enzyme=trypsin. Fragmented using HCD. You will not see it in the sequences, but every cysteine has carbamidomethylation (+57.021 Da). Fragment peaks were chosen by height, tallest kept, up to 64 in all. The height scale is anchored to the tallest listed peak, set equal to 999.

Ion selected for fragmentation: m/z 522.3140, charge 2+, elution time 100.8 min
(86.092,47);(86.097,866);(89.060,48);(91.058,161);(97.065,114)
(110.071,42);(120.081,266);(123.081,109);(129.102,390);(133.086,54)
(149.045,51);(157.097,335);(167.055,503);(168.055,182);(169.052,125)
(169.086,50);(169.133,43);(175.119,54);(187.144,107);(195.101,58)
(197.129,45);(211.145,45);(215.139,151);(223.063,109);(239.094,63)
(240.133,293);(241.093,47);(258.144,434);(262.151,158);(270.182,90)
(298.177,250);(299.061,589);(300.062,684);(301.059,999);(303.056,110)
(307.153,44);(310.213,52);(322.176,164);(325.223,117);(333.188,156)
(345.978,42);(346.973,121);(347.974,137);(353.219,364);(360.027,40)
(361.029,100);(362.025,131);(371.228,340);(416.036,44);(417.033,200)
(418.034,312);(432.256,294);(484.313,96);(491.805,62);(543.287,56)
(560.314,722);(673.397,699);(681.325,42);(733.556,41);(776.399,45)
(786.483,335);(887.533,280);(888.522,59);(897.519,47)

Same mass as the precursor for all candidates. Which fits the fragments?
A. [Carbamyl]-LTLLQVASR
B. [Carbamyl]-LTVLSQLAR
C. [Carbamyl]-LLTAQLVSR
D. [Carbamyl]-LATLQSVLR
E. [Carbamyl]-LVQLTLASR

Chosen: A ([Carbamyl]-LTLLQVASR). The b and y ion matches total 12 for A, 5 for B, 7 for C, 3 for D and 5 for E.

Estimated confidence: almost certain, 99%
Peak labels:
mz,ion
86.097,immonium L/I
129.102,a(1)
157.097,b(1)
175.119,y(1)
187.144,int(TL-CO)
197.129,int(TL-H2O)
215.139,int(TL)
240.133,b(2)-H2O
258.144,b(2)
262.151,y(2)
333.188,y(3)
353.219,b(3)-H2O
371.228,b(3)
432.256,y(4)
484.313,b(4)
543.287,y(5)-NH3
560.314,y(5)
673.397,y(6)
786.483,y(7)
887.533,y(8)